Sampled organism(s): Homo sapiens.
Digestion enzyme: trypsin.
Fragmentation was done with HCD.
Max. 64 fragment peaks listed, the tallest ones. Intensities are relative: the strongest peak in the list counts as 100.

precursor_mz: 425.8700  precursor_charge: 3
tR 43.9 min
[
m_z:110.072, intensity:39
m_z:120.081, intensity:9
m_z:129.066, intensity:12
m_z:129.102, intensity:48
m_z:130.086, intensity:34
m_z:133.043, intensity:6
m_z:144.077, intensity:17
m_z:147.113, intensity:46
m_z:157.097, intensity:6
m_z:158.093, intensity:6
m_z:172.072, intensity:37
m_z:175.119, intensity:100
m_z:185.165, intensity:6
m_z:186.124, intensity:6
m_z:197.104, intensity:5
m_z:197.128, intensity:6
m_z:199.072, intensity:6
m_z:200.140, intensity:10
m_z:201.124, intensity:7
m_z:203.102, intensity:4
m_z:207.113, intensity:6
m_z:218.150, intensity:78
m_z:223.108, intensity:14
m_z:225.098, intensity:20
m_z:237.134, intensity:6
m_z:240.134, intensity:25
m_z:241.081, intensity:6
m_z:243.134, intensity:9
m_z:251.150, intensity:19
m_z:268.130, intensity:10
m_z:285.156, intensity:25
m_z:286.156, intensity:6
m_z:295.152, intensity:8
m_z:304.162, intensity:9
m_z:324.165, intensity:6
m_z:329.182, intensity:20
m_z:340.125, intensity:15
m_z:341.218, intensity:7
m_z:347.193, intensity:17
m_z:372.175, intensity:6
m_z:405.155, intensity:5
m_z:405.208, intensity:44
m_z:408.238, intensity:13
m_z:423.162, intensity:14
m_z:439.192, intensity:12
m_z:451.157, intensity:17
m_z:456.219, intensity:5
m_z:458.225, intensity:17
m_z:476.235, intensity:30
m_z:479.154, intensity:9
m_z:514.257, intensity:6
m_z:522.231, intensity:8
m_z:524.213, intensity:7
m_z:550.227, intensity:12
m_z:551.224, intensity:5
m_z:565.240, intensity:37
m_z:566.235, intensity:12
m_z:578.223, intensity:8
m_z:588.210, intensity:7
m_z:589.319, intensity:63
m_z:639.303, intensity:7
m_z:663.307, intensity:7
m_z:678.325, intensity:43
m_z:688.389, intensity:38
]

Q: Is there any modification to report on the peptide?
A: Yes, the peptide is modified: oxidation on M1.

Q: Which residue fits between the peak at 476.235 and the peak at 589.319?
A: The gap amounts to 113.084; the matching residue is leucine or isoleucine (L/I) at residue mass 113.084.

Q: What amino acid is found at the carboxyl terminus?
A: That is lysine (K).

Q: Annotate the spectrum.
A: y1 +K 147.11; y2 +A 218.15; y3 +E 347.19; y4 +E 476.24; y5 +L 589.32; y6 +V 688.39; y9²⁺ +DSH 514.26; b5 588.21; b10²⁺ 565.24; y1-H2O 129.10; y1-NH3 130.09; y2-H2O 200.14; y2-NH3 201.12; y3-H2O 329.18; y4-H2O 458.23; y5-H2O²⁺ 286.16; b5-CH4SO 524.21; internal-SH-CO 197.10; internal-SH 225.10; internal-HV 237.13; internal-LE 243.13; internal-SHV 324.17; internal-DSH 340.13; internal-LEE 372.18; internal-DSHV 439.19; Imm-H 110.07

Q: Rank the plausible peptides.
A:
1. M(ox)TDSHVLEEAK 99%

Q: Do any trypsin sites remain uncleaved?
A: Zero missed sites.

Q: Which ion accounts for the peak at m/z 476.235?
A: m/z 476.235 is assigned as y4, that is, the last 4 residues (EEAK), charge 1+.